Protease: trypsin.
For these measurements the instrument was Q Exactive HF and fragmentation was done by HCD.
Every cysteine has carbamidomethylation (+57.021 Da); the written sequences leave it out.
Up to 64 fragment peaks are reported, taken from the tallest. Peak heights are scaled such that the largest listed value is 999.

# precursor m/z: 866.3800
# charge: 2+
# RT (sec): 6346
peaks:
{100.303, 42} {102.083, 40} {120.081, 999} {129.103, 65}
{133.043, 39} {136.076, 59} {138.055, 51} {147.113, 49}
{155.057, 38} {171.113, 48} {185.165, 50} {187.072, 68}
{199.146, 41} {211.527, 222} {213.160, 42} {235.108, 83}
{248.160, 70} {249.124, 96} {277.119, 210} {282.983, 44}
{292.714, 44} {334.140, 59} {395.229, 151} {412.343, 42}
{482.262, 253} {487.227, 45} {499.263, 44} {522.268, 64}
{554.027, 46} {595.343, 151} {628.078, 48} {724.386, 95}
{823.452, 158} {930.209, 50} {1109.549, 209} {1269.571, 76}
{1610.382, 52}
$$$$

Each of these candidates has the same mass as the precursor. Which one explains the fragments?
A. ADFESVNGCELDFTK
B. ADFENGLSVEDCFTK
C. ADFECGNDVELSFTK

Option C.

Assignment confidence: 99%
Peak identities: 120.08 immonium F, 129.10 y1-H2O, 133.04 immonium C(cam), 147.11 y1, 187.07 b2, 235.11 internal SF, 248.16 y2, 249.12 internal FT, 277.12 internal FE, 334.14 b3, 395.23 y3, 482.26 y4, 595.34 y5, 724.39 y6, 823.45 y7, 1109.55 y10, 1269.57 y11